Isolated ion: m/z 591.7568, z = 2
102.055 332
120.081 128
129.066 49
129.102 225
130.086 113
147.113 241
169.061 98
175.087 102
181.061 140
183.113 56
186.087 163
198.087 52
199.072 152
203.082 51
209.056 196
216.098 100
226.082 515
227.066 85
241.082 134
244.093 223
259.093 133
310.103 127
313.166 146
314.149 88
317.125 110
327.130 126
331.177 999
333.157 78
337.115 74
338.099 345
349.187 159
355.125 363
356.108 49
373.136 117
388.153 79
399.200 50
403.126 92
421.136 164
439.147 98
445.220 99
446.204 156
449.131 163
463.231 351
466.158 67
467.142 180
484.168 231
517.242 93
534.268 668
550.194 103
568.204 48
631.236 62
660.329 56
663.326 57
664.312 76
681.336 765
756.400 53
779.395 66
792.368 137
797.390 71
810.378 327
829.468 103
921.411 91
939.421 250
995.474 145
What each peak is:
  147.113 y1 +K
  349.187 y2 +W(+15.99)
  463.231 y3 +N
  534.268 y4 +A
  681.336 y5 +F
  810.378 y6 +E
  939.421 y7 +E
  244.093 b2 +EN
  373.136 b3 +E
  129.102 y1-H2O
  130.086 y1-NH3
  331.177 y2-H2O
  445.220 y3-H2O
  446.204 y3-NH3
  517.242 y4-NH3
  664.312 y5-NH3
  792.368 y6-H2O
  921.411 y7-H2O
  226.082 b2-H2O
  227.066 b2-NH3
  355.125 b3-H2O
  356.108 b3-NH3
  484.168 b4-H2O
  631.236 b5-H2O
  102.055 a1
  216.098 a2
  186.087 internal AN
  241.082 internal EE-H2O
  259.093 internal EE
  317.125 internal NW(+15.99)
  333.157 internal FAN
  120.081 Imm-F
Best match: ENEEFANW(+15.99)K, 90%
Calculated monoisotopic mass: 1181.4989 Da
Error: +0.1 ppm
Matched intensity: 69%
Bond coverage: 7 of 8
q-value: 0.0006
Measured neutral mass: 1181.499 Da

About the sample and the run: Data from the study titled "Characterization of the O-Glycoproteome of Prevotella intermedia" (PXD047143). This sample is of Prevotella intermedia ATCC 25611 = DSM 20706 origin. Recorded for this sample: strain: ATCC 25611. For digestion, trypsin was used. Instrument = Orbitrap Fusion Lumos.